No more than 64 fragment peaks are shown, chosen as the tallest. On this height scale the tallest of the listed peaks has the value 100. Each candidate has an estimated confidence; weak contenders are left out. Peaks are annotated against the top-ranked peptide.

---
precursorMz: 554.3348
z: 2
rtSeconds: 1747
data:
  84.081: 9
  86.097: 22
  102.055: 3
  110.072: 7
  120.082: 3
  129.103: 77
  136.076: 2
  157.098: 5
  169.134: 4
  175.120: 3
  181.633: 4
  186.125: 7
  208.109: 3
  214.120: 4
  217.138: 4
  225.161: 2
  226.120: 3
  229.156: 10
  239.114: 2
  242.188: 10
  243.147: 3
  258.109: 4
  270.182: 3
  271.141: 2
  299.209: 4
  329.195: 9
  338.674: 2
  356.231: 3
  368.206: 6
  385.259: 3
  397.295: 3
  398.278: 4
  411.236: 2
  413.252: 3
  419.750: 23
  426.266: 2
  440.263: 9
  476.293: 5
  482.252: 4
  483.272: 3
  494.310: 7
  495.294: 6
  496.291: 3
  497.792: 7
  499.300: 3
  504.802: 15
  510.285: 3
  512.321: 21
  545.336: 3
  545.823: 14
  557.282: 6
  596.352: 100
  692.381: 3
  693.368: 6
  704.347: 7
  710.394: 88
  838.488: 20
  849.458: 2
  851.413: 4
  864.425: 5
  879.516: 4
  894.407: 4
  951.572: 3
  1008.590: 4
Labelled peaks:
mz,ion
84.081,immonium K-NH3
86.097,immonium L/I
129.103,a(2)+
157.098,b(2)+
229.156,y(2)+
242.188,a(3)+
243.147,internal KN
270.182,b(3)+
299.209,internal GLK
356.231,internal LKN
368.206,internal PNR
385.259,y(3)+
398.278,b(4)+
411.236,y(7)-NH3++
413.252,internal GLKN
419.750,y(7)++
440.263,b(8)++
476.293,y(8)++
494.310,b(5)-H2O+
495.294,b(5)-NH3+
496.291,y(9)-NH3++
499.300,y(4)+
504.802,y(9)++
512.321,b(5)+
545.336,prec-H2O++
545.823,prec-NH3++
596.352,y(5)+
693.368,y(6)-NH3+
710.394,y(6)+
838.488,y(7)+
879.516,b(8)+
951.572,y(8)+
1008.590,y(9)+
Candidate peptides:
1) VGLKNPNRPI, 0.99
Error: -0.9 ppm
Explained intensity: 80%
Cleavage: one end was not made by the enzyme

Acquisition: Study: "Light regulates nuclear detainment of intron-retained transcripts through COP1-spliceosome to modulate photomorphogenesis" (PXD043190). Sample origin: Arabidopsis thaliana. Conditions of this sample: genotype: DCS3 overexpression (HA tag); treatment: immunoprecipitation bait DCS3 (HA tag). Proteins were proteolysed with trypsin. The spectra come from Orbitrap Fusion, and fragmentation was by HCD.